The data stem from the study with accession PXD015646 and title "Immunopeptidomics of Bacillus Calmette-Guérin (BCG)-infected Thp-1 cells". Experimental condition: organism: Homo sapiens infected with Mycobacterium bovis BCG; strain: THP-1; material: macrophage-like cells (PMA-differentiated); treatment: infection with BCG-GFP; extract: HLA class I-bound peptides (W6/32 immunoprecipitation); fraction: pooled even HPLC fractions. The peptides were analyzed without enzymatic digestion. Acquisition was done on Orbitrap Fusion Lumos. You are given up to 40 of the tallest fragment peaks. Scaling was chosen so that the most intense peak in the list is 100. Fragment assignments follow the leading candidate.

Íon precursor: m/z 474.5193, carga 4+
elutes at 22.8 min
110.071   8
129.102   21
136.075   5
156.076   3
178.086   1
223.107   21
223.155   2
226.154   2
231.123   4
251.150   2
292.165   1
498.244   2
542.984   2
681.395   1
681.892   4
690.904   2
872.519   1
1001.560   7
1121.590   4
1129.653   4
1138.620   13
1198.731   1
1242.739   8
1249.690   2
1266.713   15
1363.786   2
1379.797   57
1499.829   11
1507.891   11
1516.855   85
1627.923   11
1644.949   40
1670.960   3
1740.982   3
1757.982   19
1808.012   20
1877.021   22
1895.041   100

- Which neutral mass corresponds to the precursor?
  The neutral mass is 1894.048 Da, from (m/z − 1.00728) × 4.

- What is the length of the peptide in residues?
  14 residues long.

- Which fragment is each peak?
  156.076 → y1 +H
872.519 → y6
1001.560 → y7 +E
1138.620 → y8 +H
1266.713 → y9 +K
1379.797 → y10 +L
1516.855 → y11 +H
1644.949 → y12 +K
1808.012 → y13 +Y
1121.590 → y8-NH3
1249.690 → y9-NH3
681.395 → y10-H2O²⁺
681.892 → y10-NH3²⁺
1499.829 → y11-NH3
1627.923 → y12-NH3
498.244 → b4-H2O
223.107 → a2
1895.041 → precursor
223.155 → int. HL-CO
251.150 → int. HL
292.165 → int. YK
110.071 → immonium H
136.075 → immonium Y

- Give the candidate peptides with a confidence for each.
  SYKHLKHERLRKYH
How sure: 99%
Close rivals: none